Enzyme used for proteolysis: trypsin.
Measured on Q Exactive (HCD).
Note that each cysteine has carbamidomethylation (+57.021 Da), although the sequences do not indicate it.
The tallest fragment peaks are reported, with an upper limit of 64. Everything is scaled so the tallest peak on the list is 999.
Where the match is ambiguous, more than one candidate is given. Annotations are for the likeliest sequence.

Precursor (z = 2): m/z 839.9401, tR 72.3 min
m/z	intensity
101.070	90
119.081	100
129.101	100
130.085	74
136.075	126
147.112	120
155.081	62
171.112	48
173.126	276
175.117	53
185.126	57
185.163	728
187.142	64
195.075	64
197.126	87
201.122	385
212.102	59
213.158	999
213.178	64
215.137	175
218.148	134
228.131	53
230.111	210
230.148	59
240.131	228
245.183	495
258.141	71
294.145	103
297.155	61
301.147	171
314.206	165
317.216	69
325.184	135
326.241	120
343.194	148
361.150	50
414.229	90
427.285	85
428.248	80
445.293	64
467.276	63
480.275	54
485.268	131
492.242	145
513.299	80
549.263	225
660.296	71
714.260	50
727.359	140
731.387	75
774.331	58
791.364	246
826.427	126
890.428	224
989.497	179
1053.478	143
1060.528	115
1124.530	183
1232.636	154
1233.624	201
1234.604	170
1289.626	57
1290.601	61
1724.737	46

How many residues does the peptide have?
Residues: 15.

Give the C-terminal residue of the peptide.
K, lysine.

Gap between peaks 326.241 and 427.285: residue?
The separation is 101.044, consistent with threonine (T) at residue mass 101.048.

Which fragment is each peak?
147.112 y1, 294.145 y2, 492.242 y4, 549.263 y5, 791.364 y7, 890.428 y8, 1053.478 y9, 1124.530 y10, 213.158 b2, 326.241 b3, 427.285 b4, 129.101 y1-H2O, 130.085 y1-NH3, 230.148 y2-CH4SO, 428.248 y4-CH4SO, 485.268 y5-CH4SO, 660.296 y6-NH3, 774.331 y7-NH3, 826.427 y8-CH4SO, 989.497 y9-CH4SO, 1060.528 y10-CH4SO, 1289.626 y12-CH4SO, 185.163 a2, 301.147 internal TQA, 314.206 internal VIT, 325.184 internal ITQ-H2O, 343.194 internal ITQ, 414.229 internal ITQA, 101.070 imm Q, 136.075 imm Y

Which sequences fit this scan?
LVITQAYVNQGPTM[+15.9949]K
Match confidence: 99%

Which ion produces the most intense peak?
For m/z 213.158, the assignment is b2: the first 2 residues (LV), charge 1+.

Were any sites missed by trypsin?
Zero missed sites.

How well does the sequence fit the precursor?
The error is -6.2 ppm relative to the theoretical m/z of 839.9453.